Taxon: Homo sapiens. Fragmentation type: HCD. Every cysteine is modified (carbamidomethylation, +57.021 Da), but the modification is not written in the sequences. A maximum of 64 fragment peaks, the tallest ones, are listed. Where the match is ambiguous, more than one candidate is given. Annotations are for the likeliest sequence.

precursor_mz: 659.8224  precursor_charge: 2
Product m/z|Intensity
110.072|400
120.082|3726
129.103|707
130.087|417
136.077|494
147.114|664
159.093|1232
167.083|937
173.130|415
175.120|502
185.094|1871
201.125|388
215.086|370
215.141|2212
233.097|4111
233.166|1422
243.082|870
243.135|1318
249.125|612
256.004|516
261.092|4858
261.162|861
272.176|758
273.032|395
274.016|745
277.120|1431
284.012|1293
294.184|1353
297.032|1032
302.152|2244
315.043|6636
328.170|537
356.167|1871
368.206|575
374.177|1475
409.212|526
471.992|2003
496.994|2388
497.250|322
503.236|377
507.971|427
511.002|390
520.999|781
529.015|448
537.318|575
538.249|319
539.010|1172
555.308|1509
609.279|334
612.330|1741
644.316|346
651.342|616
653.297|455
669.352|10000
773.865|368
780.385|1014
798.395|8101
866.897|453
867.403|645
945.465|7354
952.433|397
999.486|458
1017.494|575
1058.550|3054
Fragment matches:
  302.152 y2
  555.308 y4
  612.330 y5
  669.352 y6
  798.395 y7
  945.465 y8
  1058.550 y9
  261.092 b2
  374.177 b3
  1017.494 b9
  780.385 y7-18
  243.082 b2-18
  356.167 b3-18
  503.236 b4-18
  999.486 b9-18
  233.097 a2
  233.166 int(LF-28)
  249.125 int(FE-28)
  261.162 int(LF)
  277.120 int(FE)
  368.206 int(GGPR)
  120.082 Imm-F
  159.093 Imm-W
Shortlist: {"EMLFEGGPRPW": 0.99}
PTMs: none
Chemical formula: C61H87N15O16S
Calculated monoisotopic mass: 1317.6176 Da
Share of listed intensity explained: 62%
Bonds covered: 7 of 10
Species: Homo sapiens
Residues the ladder does not order: E1-M2, P8-R9, P10-W11